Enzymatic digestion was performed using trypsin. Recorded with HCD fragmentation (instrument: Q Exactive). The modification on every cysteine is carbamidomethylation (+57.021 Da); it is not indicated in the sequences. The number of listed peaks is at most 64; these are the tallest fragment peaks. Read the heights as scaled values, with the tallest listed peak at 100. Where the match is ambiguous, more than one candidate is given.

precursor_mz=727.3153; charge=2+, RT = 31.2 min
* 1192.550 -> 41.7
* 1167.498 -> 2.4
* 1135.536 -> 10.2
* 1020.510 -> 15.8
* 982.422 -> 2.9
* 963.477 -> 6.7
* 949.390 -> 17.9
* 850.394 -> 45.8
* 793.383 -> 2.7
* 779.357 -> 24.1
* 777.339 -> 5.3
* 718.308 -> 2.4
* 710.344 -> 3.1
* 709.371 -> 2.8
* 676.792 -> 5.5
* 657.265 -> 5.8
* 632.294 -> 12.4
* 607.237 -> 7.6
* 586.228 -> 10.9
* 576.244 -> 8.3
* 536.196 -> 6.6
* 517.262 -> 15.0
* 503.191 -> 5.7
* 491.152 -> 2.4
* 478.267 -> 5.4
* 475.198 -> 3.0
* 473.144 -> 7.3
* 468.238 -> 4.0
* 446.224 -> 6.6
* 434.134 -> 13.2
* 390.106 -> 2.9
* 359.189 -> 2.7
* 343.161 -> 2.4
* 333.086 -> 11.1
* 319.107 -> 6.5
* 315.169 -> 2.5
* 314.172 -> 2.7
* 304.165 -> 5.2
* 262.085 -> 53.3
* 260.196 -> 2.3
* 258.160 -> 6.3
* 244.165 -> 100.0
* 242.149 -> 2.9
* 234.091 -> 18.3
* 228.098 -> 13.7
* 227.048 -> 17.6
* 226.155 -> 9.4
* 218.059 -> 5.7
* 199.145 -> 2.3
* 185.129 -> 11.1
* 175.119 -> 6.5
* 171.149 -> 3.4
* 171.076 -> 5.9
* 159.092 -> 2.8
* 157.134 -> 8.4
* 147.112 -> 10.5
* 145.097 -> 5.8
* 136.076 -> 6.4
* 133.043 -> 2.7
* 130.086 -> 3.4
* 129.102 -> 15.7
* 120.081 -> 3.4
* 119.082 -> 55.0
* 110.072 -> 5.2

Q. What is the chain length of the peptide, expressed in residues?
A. 14 residues.

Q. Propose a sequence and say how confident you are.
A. TCGN[Deamidated]GLAFDASDPK
Match confidence: firm, 99%

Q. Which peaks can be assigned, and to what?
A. 244.17 y(2); 262.09 b(2); 850.39 y(8); 1192.55 y(12); 779.36 y(7); 234.09 a(2); 129.10 y(1)-H2O; 517.26 y(5); 434.13 b(4); 632.29 y(6); 185.13 internal LA; 333.09 internal CGN[Deamidated]; 586.23 b(6)-H2O; 147.11 y(1); 1135.54 y(11); 226.16 y(2)-H2O; 157.13 internal LA-CO; 473.14 b(5)-H2O; 963.48 y(9); 446.22 y(4); 319.11 b(3); 657.27 b(7)-H2O; 218.06 internal CG; 676.79 y(13)(2+); 130.09 y(1)-NH3; 120.08 Imm-F; 242.15 internal GLA; 390.11 internal CGN[Deamidated]G; 133.04 Imm-C(cam); 359.19 y(3); 343.16 internal GN[Deamidated]GL; 491.15 b(5); 718.31 precursor-H2O(2+)

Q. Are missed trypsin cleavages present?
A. The peptide contains none.